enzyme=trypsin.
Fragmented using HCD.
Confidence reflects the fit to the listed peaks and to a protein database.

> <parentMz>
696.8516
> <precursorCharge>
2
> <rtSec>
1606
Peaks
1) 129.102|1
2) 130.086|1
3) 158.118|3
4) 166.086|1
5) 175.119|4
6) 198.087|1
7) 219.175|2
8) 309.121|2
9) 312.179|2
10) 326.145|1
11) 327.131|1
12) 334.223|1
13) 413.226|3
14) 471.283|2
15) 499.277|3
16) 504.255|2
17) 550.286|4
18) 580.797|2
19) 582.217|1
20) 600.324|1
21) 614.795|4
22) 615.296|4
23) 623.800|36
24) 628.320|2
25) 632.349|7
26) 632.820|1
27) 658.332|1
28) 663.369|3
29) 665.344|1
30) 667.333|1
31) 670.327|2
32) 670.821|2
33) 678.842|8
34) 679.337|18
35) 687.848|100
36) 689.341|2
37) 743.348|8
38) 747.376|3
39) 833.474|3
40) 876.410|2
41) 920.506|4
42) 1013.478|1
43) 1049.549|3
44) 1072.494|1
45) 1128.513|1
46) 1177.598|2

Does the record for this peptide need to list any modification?
No, there is none to report.

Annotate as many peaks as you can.
* 175.119 = y1
* 312.179 = y2
* 413.226 = y3
* 550.286 = y4
* 663.369 = y5
* 833.474 = y7
* 920.506 = y8
* 1049.549 = y9
* 1177.598 = y10
* 632.820 = y11++
* 580.797 = y10-NH3++
* 198.087 = b2-H2O
* 326.145 = b3-H2O
* 327.131 = b3-NH3
* 687.848 = prec-H2O++

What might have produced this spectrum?
QSQESGLLHTHR (0.99)

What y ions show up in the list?
y1, y2, y3, y4, y5, y7, y8, y9, y10 and y11.